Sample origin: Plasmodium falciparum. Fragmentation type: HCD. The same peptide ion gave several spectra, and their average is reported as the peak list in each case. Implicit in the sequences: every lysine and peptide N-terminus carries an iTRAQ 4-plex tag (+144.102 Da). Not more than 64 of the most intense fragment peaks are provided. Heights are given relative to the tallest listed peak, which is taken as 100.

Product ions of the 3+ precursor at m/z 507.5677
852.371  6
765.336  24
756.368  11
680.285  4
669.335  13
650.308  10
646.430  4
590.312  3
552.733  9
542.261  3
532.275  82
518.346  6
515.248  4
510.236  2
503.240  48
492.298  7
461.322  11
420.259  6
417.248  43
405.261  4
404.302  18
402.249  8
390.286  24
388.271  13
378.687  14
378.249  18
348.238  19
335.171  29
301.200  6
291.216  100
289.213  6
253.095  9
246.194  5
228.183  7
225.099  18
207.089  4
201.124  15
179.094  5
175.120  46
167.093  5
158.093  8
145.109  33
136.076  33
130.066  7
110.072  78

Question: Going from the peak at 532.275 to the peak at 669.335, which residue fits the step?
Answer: The interval measures 137.060 and matches histidine (H), residue mass 137.059.

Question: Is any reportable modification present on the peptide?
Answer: Nope.

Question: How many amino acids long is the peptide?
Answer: Residues: 11.

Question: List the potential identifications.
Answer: WGDFDSHDIER
Posterior probability: 99%
Could also be: none found

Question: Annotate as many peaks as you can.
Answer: 110.072 -> imm H, 145.109 -> cleaved tag, 158.093 -> y1-NH3, 175.120 -> y1, 207.089 -> int. SH-H2O, 225.099 -> int. SH, 253.095 -> int. HD, 335.171 -> y5++, 378.687 -> y6++, 417.248 -> y3, 503.240 -> b3, 515.248 -> y4-NH3, 532.275 -> y4, 552.733 -> b8++, 650.308 -> b4, 669.335 -> y5, 756.368 -> y6, 765.336 -> b5, 852.371 -> b6

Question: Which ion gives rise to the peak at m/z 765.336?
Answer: Assignment for m/z 765.336: b5, i.e. the first 5 residues (WGDFD), charge 1+.